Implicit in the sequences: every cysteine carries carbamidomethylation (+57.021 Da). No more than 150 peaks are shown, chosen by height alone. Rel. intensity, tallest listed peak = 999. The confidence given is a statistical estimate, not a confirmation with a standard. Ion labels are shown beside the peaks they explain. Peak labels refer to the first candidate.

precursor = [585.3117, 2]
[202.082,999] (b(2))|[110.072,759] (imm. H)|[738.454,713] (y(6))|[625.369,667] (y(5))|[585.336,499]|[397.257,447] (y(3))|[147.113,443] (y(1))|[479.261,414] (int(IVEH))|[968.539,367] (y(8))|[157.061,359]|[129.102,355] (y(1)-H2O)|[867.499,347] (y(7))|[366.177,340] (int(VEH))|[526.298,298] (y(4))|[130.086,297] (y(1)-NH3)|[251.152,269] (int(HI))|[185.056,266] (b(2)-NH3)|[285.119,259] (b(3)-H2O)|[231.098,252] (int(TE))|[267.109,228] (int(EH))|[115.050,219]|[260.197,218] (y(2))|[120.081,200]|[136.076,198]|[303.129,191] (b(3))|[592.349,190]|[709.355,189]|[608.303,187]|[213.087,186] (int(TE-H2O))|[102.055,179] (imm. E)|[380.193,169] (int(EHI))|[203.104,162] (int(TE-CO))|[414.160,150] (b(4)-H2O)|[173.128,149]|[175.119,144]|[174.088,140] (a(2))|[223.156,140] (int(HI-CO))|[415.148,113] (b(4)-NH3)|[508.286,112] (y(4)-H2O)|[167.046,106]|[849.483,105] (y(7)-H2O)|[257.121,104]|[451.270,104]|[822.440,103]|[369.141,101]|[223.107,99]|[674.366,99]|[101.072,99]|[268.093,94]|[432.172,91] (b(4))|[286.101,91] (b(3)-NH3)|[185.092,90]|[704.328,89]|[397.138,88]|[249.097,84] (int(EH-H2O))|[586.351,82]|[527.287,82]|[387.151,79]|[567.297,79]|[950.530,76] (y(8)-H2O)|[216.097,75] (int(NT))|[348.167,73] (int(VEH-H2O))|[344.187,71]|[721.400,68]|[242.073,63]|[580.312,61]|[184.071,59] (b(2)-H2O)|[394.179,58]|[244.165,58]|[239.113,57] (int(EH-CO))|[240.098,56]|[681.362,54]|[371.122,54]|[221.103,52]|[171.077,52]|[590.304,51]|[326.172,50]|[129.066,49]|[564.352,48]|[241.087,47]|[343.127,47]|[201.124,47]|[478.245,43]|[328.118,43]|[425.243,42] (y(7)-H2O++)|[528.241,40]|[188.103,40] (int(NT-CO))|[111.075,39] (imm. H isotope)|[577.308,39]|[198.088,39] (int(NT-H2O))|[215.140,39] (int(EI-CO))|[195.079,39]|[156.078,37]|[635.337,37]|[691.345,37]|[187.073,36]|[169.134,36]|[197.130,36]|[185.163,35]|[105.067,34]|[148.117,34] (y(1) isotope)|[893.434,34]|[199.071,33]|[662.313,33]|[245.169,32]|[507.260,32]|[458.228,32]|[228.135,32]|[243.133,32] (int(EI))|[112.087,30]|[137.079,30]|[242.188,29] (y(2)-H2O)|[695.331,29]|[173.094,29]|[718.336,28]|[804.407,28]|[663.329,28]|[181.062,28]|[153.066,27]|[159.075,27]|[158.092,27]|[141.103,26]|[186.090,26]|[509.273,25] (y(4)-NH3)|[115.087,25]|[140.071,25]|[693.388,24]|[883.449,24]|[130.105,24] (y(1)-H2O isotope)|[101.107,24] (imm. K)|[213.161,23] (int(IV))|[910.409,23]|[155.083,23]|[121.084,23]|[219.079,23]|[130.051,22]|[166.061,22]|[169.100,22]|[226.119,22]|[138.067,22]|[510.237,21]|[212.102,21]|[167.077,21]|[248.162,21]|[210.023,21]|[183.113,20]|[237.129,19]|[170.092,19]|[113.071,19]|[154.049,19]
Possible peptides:
* SNTEIVEHIK 99%
Modified residues: none
Error: +0.0 ppm
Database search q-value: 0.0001
Species: Rattus norvegicus
Residues whose order the peaks leave open: S1-N2

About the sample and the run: The sample originates from Rattus norvegicus. Digestion: trypsin. Instrument used: Q Exactive HF-X. These are deconvoluted peaks, so an ion of higher charge, the precursor included, can appear at its 1+ m/z.